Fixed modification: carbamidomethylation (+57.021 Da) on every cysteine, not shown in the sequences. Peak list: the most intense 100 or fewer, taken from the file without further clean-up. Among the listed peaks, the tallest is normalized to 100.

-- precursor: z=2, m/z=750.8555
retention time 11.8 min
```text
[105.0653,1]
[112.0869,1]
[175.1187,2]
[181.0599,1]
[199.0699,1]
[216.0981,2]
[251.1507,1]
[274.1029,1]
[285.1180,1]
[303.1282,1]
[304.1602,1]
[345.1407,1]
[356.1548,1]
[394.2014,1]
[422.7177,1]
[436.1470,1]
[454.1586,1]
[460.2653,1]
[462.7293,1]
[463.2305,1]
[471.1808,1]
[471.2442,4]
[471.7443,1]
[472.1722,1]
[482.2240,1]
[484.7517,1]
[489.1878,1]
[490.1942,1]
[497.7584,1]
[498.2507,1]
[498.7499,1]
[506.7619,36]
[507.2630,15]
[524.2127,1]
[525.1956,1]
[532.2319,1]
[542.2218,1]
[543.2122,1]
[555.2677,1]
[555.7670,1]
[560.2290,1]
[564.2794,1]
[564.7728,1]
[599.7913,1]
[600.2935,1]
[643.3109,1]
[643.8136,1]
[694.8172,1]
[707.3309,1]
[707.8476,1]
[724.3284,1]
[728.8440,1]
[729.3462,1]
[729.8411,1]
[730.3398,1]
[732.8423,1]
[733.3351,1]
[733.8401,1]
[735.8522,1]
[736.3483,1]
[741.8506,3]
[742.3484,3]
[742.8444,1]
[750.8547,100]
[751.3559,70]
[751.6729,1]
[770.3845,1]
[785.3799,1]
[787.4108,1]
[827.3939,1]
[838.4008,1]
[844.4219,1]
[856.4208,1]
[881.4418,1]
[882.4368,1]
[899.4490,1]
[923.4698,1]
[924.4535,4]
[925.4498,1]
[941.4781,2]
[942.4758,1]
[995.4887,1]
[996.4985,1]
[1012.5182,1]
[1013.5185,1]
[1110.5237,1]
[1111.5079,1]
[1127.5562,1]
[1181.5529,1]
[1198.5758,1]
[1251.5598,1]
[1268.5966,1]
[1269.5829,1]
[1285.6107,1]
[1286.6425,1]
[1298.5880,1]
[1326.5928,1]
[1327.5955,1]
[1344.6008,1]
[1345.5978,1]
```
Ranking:
- SQSADAPGPTERER: 0.99
Explained intensity: 95%; Residues whose order the peaks leave open: P9-E11
Fragment ions: 112.09 imm(R-NH3) | 175.12 y1 | 199.07 b2-NH3 | 216.10 b2 | 274.10 internal-SAD | 285.12 b3-H2O | 303.13 b3 | 304.16 y2 | 345.14 internal-SADA | 356.15 b4-H2O | 422.72 y7²⁺ | 460.27 y3 | 462.73 y8-NH3²⁺ | 463.23 y8-NH3²⁺ iso1 | 471.18 b5-H2O | 471.24 y8²⁺ | 471.74 y8²⁺ iso1 | 472.17 b5-NH3 | 482.22 internal-PGPTE | 489.19 b5 | 490.19 b5 iso1 | 497.76 y9-H2O²⁺ | 498.25 y9-NH3²⁺ | 498.75 y9-NH3²⁺ iso1 | 506.76 y9²⁺ | 507.26 y9²⁺ iso1 | 542.22 b6-H2O | 543.21 b6-NH3 | 555.27 y10-H2O²⁺ | 555.77 y10-H2O²⁺ iso1 | 560.23 b6 | 564.28 y10²⁺ | 599.79 y11²⁺ | 600.29 y11²⁺ iso1 | 643.31 y12²⁺ | 643.81 y12²⁺ iso1 | 707.33 y13²⁺ | 741.85 precursor-H2O²⁺ | 742.35 precursor-NH3²⁺ | 742.84 precursor-NH3²⁺ iso1 | 750.85 precursor²⁺ | 751.36 precursor²⁺ iso1 | 770.38 y6-NH3 | 787.41 y6 | 827.39 y7-NH3 | 844.42 y7 | 923.47 y8-H2O | 924.45 y8-NH3 | 925.45 y8-NH3 iso1 | 941.48 y8 | 942.48 y8 iso1 | 995.49 y9-NH3 | 996.50 y9-NH3 iso1 | 1012.52 y9 | 1013.52 y9 iso1 | 1110.52 y10-NH3 | 1127.56 y10 | 1181.55 y11-NH3 | 1198.58 y11 | 1268.60 y12-NH3 | 1285.61 y12 | 1326.59 b13 | 1327.60 b13 iso1

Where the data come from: Experimental condition: run type: standard. The experiment used HCD for fragmentation. No biological sample was used; the peptides were synthesised.